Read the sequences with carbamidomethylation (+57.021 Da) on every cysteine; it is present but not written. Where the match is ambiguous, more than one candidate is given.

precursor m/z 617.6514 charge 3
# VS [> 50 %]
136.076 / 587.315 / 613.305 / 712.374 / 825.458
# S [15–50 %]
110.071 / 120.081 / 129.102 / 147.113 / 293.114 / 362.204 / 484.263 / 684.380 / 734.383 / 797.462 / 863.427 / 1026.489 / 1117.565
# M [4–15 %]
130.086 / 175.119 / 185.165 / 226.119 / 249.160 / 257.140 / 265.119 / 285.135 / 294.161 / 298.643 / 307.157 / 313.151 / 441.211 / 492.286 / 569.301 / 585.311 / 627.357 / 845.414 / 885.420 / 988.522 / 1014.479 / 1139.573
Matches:
1. RVNNEVIYEFPQSQK [confident]
PTMs: none
Chemical formula: C82H127N23O26
Matched intensity: 90%
Cleavages seen: 9 of 14
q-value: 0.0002
Specificity: one end was not made by the enzyme
Residues the ladder does not order: R1-N4, P11-Q12, S13-Q14
Fragment ions:
b2-NH3++: 120.081
y1-H2O: 129.102
y1-NH3: 130.086
imm(Y): 136.076
y1: 147.113
internal-PQ: 226.119
internal-YE-CO: 265.119
internal-YE: 293.114
y5++: 294.161
b5-NH3++: 298.643
b5++: 307.157
internal-PQS: 313.151
y3: 362.204
internal-PQSQ: 441.211
b4: 484.263
y5-H2O: 569.301
a5: 585.311
y5: 587.315
b5: 613.305
a6: 684.380
b6: 712.374
y6: 734.383
a7: 797.462
b7: 825.458
y7-H2O: 845.414
y7: 863.427
b8: 988.522
y8: 1026.489
b9: 1117.565
y9: 1139.573

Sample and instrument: Proteins were cut into peptides with trypsin. Instrument: Orbitrap Exploris 480 (fragmentation by HCD).